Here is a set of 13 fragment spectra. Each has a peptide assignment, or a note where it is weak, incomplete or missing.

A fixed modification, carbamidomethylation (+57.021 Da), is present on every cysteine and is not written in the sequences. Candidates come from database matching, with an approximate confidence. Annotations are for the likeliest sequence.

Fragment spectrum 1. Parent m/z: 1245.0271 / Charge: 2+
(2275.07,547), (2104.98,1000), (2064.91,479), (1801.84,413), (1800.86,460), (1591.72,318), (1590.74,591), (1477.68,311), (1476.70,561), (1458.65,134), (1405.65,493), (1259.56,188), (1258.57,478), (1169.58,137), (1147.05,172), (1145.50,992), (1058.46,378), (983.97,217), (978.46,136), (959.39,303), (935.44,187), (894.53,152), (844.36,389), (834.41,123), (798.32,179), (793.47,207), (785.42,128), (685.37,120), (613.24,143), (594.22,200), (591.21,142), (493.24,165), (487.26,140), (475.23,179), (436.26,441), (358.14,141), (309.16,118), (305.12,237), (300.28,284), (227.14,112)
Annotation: b6-H3PO4 591.21 | y7 594.22 | y9 844.36 | y19-H3PO4^2 935.44 | y10 959.39 | y20-H3PO4^2 983.97 | y11 1058.46 | y12 1145.50 | y13 1258.57 | y14 1405.65 | y15-H2O 1458.65 | y15 1476.70 | y16 1590.74 | y18 1800.86 | y20 2064.91
Top candidate: GISS[Phospho]PS[Phospho]PINAFLSVDHLGGGGESM
Reliability: strong
Alternatives: GIS[Phospho]SPS[Phospho]PINAFLSVDHLGGGGESM [very weak]
Explained intensity: 50%

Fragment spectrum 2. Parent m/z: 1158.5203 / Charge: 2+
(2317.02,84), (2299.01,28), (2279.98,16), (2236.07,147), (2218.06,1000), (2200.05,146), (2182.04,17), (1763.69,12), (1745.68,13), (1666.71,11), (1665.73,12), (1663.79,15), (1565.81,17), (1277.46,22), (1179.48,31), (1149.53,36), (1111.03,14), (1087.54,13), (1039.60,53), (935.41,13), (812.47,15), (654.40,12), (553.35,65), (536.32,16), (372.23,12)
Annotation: y5-NH3 536.32 | y5 553.35 | y6 654.40 | y8 812.47 | b9-H3PO4 935.41 | y10 1039.60 | prec-H2O^2 1149.53 | b11-H3PO4 1179.48 | b11 1277.46 | y15-H3PO4 1565.81 | y15 1663.79 | b16-H3PO4 1665.73 | b16-H2O 1745.68 | b16 1763.69
Top candidate: YGTMAEGRS[Phospho]EDNLSATPPALR
Reliability: strong
Explained intensity: 18%

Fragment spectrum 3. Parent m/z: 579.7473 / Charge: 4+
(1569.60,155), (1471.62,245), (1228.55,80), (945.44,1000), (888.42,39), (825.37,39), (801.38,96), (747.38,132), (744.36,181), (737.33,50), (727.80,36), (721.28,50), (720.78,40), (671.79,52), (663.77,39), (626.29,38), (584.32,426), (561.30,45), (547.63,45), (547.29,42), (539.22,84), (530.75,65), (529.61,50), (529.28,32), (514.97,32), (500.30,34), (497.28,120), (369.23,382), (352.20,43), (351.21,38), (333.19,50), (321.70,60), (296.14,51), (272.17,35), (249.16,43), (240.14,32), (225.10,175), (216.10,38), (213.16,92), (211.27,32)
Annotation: int SQ 216.10 | b2 225.10 | y2 272.17 | b3 296.14 | y3-H2O 351.21 | y3-NH3 352.20 | y3 369.23 | y4 497.28 | b5 539.22 | y5 584.32 | b12^2 663.77 | b13-H3PO4^2 671.79 | b13^2 720.78 | b7 737.33 | y6 747.38 | b14-H3PO4 1471.62 | b14 1569.60
Top candidate: SHAENPTAS[Phospho]HVDNEYSQPPR
Reliability: strong
Alternatives: SHAENPT[Phospho]ASHVDNEYSQPPR [very weak]
Explained intensity: 49%

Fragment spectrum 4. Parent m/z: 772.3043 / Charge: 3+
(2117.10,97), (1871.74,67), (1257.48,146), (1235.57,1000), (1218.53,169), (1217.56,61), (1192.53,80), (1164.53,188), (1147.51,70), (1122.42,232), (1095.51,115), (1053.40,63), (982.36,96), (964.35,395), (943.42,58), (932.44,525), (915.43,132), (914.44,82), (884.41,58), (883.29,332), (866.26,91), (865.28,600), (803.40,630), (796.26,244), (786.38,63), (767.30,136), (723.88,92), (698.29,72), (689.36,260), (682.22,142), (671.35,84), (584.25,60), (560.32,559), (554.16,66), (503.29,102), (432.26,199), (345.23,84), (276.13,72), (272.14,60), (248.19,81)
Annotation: b2 272.14 | y3 345.23 | y4 432.26 | y5 503.29 | b4 554.16 | y6 560.32 | b6-H3PO4 584.25 | y7-H2O 671.35 | b6 682.22 | y7 689.36 | b7-H3PO4 698.29 | y8-NH3 786.38 | b7 796.26 | y8 803.40 | b8-H2O 865.28 | b8-NH3 866.26 | b8 883.29 | y9-H2O 914.44 | y9-NH3 915.43 | y9 932.44 | b9-H2O 964.35 | b9 982.36 | b10 1053.40 | y10 1095.51 | b11-H3PO4 1122.42 | y11-H3PO4 1164.53 | y12-H3PO4 1235.57
Top candidate: RDS[Phospho]DGANSVAS[Phospho]YENEGASGIR
Reliability: very strong
Explained intensity: 85%

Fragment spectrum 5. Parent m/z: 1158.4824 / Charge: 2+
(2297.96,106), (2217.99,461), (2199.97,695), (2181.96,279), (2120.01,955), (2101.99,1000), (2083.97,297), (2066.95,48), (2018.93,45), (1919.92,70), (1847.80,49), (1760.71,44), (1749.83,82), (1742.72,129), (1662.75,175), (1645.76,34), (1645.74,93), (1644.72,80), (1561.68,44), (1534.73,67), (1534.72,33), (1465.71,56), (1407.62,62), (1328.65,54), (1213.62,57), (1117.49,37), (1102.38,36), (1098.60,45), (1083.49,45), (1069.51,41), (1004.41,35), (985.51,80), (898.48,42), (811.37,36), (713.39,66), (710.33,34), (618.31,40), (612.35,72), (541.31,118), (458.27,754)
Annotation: y4 458.27 | y5-H3PO4 541.31 | y6-H3PO4 612.35 | y6 710.33 | y7-H3PO4 713.39 | y7 811.37 | y9-H3PO4 898.48 | y10-H3PO4 985.51 | y10 1083.49 | y11-H3PO4 1098.60 | b10-H2O 1102.38 | y12-H3PO4 1213.62 | y13-H3PO4 1328.65 | b14-H3PO4 1407.62 | y14-H3PO4 1465.71 | b17-H3PO4 1760.71 | y17-H3PO4 1847.80
Top candidate: EAGLS[Phospho]QSHDDLSNATAT[Phospho]PSVR
Reliability: weak
Alternatives: EAGLSQS[Phospho]HDDLSNATAT[Phospho]PSVR [weak]

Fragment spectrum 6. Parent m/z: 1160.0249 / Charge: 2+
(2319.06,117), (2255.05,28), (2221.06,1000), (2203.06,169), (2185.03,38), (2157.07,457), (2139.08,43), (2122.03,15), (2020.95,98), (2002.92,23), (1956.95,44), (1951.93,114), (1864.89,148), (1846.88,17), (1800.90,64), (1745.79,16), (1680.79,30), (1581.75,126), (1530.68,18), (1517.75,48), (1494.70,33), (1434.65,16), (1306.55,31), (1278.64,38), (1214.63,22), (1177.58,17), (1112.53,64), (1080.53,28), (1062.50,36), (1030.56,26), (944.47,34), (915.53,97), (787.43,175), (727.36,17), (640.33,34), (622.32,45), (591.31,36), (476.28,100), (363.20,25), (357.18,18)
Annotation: b4-H3PO4 357.18 | y3 363.20 | y4 476.28 | y5 591.31 | b7-H3PO4 640.33 | b8-H3PO4 727.36 | y7 787.43 | y8 915.53 | y9 1030.56 | y10 1177.58 | y11-CH4SO 1214.63 | y11 1278.64 | b13-H3PO4 1306.55 | b14-H3PO4 1434.65 | y13 1494.70 | y14-CH4SO 1517.75 | y14 1581.75 | y15 1680.79 | b17-H3PO4 1745.79 | y17-CH4SO 1800.90 | y17-H2O 1846.88 | y17 1864.89 | y18 1951.93 | y19-H2O 2020.95
Top candidate: S[Phospho]ISSPSVSSETM[Oxidation]DKPVDLSTR
Reliability: weak
Alternatives: SISS[Phospho]PSVSSETM[Oxidation]DKPVDLSTR [very weak]; SIS[Phospho]SPSVSSETM[Oxidation]DKPVDLSTR [very weak]

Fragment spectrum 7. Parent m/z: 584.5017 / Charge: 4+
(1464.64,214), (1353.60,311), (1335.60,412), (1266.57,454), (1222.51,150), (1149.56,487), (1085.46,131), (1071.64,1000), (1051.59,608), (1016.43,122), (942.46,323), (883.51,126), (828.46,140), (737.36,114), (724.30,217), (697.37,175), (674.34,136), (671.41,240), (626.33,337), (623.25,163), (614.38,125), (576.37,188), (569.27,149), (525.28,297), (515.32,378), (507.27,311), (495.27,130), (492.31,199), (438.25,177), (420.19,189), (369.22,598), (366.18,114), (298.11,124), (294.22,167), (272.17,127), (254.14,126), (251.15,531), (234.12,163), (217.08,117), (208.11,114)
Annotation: int SE 217.08 | b2 251.15 | y2 272.17 | b3 366.18 | y3 369.22 | y4-H3PO4 438.25 | y5-H3PO4 525.28 | b10^2 569.27 | y5 623.25 | b5 626.33 | b6 697.37 | y6 724.30 | b11 1266.57 | b12-H2O 1335.60 | b12 1353.60 | b13-H2O 1464.64
Top candidate: LHDFLAHSSEESEETSS[Phospho]PPR
Reliability: strong
Explained intensity: 43%

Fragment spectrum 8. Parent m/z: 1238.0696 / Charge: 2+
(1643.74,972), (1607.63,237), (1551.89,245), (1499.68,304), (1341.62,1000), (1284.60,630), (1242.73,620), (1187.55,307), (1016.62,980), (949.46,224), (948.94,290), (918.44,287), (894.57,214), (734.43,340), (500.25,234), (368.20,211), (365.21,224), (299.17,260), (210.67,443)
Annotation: b3 299.17 | b8-H3PO4 734.43 | y8 918.44 | y20^2 948.94 | y11 1187.55 | y12 1284.60 | y13 1341.62 | y15 1499.68 | y17 1643.74
Top candidate: GIQLS[Phospho]PGVGSSAGPPGDLEDDEGLK
Reliability: strong
Explained intensity: 55%

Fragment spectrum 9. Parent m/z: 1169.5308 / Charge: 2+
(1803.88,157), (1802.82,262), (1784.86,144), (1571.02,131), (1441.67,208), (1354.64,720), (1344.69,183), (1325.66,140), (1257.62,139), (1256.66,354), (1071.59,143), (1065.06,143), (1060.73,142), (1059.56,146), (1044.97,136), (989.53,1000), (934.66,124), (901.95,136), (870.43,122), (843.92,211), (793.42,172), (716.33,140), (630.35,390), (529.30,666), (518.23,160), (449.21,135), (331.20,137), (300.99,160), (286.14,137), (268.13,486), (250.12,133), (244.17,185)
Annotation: y2 244.17 | int SPT-H2O 268.13 | int SPT 286.14 | y3 331.20 | b4 449.21 | b5-H2O 518.23 | y5 529.30 | y6 630.35 | b7-H2O 716.33 | y7 793.42 | y9 989.53 | y12-H3PO4 1256.66 | y12 1354.64 | y13 1441.67 | y16 1802.82
Top candidate: YSPTSPTYSPTS[Phospho]PVYTPTSPK
Reliability: strong
Alternatives: YSPTSPTYSPT[Phospho]SPVYTPTSPK [very weak]
Explained intensity: 67%

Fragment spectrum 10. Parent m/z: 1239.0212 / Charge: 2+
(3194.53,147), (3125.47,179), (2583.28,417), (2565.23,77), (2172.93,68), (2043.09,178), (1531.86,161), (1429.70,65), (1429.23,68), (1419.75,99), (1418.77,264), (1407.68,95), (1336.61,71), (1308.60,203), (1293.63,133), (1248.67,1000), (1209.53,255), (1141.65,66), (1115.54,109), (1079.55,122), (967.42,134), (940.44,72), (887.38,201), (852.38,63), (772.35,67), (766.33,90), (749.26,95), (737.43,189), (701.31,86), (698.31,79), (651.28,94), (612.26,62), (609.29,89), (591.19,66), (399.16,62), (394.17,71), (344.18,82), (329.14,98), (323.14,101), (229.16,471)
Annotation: y2 229.16 | b4-H2O 323.14 | y3 344.18 | b5-H2O 394.17 | b7-H2O 651.28
Top candidate: [Gln->pyro-Glu]-QASAAQEAQEDGLPDTSS[Phospho]AAAADPL
Reliability: very weak
Alternatives: [Gln->pyro-Glu]-QASAAQEAQEDGLPDTS[Phospho]SAAAADPL [very weak]; [Gln->pyro-Glu]-QAS[Phospho]AAQEAQEDGLPDTSSAAAADPL [very weak]; [Gln->pyro-Glu]-QASAAQEAQEDGLPDT[Phospho]SSAAAADPL [very weak]

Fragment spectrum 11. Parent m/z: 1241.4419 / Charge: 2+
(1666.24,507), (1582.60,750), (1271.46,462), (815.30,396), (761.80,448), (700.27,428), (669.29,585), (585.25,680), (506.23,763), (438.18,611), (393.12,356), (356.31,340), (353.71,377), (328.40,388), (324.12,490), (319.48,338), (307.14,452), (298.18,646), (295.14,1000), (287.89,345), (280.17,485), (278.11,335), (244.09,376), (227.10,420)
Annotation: b2 244.09 | int PVT-H2O 280.17 | int PVT 298.18 | y2 307.14 | b3-NH3 324.12 | y3 438.18 | y4 585.25 | y5 700.27 | y6 815.30 | y10-H3PO4 1271.46
Top candidate: QDPVTYIS[Phospho]ET[Phospho]DEEDDFMCK
Reliability: very weak
Alternatives: QDPVTY[Phospho]ISET[Phospho]DEEDDFMCK [very weak]; QDPVT[Phospho]YISET[Phospho]DEEDDFMCK [very weak]; QDPVTY[Phospho]IS[Phospho]ETDEEDDFMCK [very weak]

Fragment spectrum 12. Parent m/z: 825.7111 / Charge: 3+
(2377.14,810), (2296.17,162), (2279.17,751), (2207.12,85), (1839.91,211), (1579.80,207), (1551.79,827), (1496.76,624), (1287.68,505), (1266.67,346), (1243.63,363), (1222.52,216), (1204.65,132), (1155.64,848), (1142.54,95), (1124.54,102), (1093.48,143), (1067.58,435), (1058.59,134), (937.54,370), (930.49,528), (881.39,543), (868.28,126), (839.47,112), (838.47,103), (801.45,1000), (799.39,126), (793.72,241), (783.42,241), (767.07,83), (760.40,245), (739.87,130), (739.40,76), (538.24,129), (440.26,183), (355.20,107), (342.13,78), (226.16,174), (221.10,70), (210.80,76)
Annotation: int PK 226.16 | int PDE 342.13 | int EPK 355.20 | b4-H3PO4 440.26 | b4 538.24 | y12-H2O^2 739.87 | y6 801.45 | b7-H3PO4 881.39 | y7 930.49 | y8 1058.59 | b9-H3PO4 1093.48 | y9 1155.64 | b10-H3PO4 1222.52 | y10-H2O 1266.67 | y12 1496.76 | y13-H3PO4 1579.80 | y15-H3PO4 1839.91
Top candidate: TIRS[Phospho]PYT[Phospho]PDEPKEPIWVMR
Reliability: moderate

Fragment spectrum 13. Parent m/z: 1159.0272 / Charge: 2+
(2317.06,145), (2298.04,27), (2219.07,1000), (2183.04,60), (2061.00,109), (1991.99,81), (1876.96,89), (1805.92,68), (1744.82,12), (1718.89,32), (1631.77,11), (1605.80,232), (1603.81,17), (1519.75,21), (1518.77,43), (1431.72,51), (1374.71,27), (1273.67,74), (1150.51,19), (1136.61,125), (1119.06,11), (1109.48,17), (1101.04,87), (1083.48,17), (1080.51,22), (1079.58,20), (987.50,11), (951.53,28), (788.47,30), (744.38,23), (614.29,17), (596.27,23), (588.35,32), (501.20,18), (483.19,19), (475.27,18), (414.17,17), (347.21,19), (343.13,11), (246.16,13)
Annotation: y2 246.16 | b4-H3PO4 343.13 | y3 347.21 | b5-H3PO4 414.17 | y4 475.27 | b6-H3PO4 501.20 | y5 588.35 | b7-H3PO4 614.29 | y7 788.47 | y8 951.53 | y19-H2O^2 987.50 | y9 1079.58 | b12-H3PO4 1083.48 | y10 1136.61 | prec-NH3^2 1150.51 | y11 1273.67 | y12 1374.71 | y13 1431.72 | y14 1518.77 | y15 1605.80 | y16 1718.89 | b18-H3PO4 1744.82 | y17 1805.92 | y18 1876.96 | y19 1991.99 | y20-H2O 2061.00 | prec 2317.06
Top candidate: S[Phospho]ASDASISSGTHGQYSILQTAR
Reliability: moderate
Alternatives: SAS[Phospho]DASISSGTHGQYSILQTAR [very weak]

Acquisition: This sample is of Homo sapiens origin. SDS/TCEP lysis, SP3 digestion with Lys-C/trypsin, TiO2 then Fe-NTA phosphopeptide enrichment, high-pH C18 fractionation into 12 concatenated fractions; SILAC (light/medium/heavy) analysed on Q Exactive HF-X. Protease for the digest: trypsin. MS instrument: Q Exactive HF-X. The software merged each recognised isotope cluster into one peak at charge 1.